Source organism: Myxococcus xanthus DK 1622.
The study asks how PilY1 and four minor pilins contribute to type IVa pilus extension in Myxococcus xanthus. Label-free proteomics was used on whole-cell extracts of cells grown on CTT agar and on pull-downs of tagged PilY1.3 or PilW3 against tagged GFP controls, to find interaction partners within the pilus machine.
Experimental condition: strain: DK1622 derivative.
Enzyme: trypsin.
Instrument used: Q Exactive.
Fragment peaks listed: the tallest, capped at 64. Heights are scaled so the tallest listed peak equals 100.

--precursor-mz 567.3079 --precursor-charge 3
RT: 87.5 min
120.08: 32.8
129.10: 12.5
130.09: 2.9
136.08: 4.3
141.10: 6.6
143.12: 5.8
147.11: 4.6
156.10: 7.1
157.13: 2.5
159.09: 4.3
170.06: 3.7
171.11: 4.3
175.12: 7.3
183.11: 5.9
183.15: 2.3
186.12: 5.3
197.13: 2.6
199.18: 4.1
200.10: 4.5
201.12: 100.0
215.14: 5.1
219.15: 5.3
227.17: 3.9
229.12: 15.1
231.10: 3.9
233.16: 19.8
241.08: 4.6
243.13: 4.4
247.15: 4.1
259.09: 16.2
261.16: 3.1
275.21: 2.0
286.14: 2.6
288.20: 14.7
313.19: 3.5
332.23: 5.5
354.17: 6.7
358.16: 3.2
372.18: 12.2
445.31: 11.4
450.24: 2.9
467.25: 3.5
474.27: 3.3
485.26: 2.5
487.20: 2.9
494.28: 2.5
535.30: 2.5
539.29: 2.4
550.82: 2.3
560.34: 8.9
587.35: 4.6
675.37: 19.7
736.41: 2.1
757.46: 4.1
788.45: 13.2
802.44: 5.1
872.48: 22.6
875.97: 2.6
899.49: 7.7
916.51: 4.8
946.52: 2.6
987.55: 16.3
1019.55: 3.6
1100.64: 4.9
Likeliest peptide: DIEELLAQIN[Deamidated]DIGKK (confidence 99%)
Modified residues: deamidation on N10 | Formula: C74H126N18O27 | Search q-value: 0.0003 | Source protein: PilO (pilO, Q306N4) | Location: 93-107 | Organism: Myxococcus xanthus | Measured neutral mass: 1698.902 Da
Labelled peaks: 201.12 (a2); 675.37 (y6); 987.55 (y9); 259.09 (int. EE); 229.12 (b2); 788.45 (y7); 129.10 (y1-H2O); 372.18 (int. IEE); 445.31 (y4); 560.34 (y5); 899.49 (y8-NH3); 354.17 (int. IEE-H2O); 143.12 (int. IG-CO); 332.23 (y3); 186.12 (int. GK); 215.14 (int. IE-CO); 1100.64 (y10); 916.51 (y8); 147.11 (y1); 241.08 (int. EE-H2O); 200.10 (int. AQ); 243.13 (int. IE); 171.11 (int. IG); 199.18 (int. LL-CO); 231.10 (int. EE-CO); 227.17 (int. LL); 313.19 (int. LAQ); 358.16 (b3); 130.09 (y1-NH3); 487.20 (b4); 450.24 (y8-NH3++); 286.14 (int. DIG); 485.26 (int. IEEL); 494.28 (y9++); 550.82 (y10++); 736.41 (y13++); 275.21 (y2)